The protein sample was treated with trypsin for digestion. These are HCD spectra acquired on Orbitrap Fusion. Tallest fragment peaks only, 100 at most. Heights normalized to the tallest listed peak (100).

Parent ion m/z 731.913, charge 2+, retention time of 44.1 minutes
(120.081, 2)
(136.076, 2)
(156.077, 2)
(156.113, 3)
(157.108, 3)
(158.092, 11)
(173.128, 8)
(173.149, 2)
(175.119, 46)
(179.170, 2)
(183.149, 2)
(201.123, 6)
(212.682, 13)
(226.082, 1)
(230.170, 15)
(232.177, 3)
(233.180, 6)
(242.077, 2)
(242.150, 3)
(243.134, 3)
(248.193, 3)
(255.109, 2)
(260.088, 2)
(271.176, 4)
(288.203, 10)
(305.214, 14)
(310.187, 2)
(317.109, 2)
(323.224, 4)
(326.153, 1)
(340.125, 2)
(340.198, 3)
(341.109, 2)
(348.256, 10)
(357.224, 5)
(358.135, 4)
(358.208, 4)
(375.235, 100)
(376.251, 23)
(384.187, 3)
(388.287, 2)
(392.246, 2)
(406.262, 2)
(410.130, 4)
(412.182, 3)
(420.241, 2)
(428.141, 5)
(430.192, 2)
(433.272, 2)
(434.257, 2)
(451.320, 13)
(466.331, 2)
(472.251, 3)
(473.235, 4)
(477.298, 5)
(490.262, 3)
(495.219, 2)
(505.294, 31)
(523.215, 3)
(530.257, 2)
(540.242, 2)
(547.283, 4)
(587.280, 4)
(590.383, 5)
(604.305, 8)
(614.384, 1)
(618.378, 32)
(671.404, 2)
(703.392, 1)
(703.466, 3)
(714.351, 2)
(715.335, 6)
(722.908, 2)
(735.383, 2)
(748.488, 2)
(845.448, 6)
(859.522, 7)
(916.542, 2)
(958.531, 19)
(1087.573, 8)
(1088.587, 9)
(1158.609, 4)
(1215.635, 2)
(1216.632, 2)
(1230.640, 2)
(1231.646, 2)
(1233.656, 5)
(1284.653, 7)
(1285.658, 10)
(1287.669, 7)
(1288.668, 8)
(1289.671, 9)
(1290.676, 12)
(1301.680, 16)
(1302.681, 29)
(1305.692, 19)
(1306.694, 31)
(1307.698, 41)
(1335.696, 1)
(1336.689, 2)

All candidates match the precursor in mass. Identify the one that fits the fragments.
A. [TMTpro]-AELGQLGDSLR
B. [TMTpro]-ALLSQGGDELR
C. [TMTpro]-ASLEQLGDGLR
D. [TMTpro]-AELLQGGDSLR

Choice D, [TMTpro]-AELLQGGDSLR. b and y ions with a match: 13 for A, 4 for B, 4 for C and 15 for D.

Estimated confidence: near certain, 99%
Peaks accounted for: y1 +R 175.119, y2 +L 288.203, y3 +S 375.235, y4 +D 490.262, y5 +G 547.283, y6 +G 604.305, y8 +LQ 845.448, y9 +L 958.531, y10 +E 1087.573, b1 +[TMTpro]-A 376.251, b2 +E 505.294, b3 +L 618.378, b5 +LQ 859.522, b6 +G 916.542, b8 +GD 1088.587, y1-H2O 157.108, y1-NH3 158.092, y2-NH3 271.176, y3-H2O 357.224, y3-NH3 358.208, y4-H2O 472.251, y4-NH3 473.235, y5-NH3 530.257, y6-NH3 587.280, y7-H2O 714.351, y7-NH3 715.335, a1 348.256, a2 477.298, a3 590.383, p-H2O^2 722.908, int SL-CO 173.128, int SL 201.123, int GDS-H2O 242.077, int LQ 242.150, int EL 243.134, int GDS 260.088, int GGDS 317.109, int QGGD 358.135, intact tag 305.214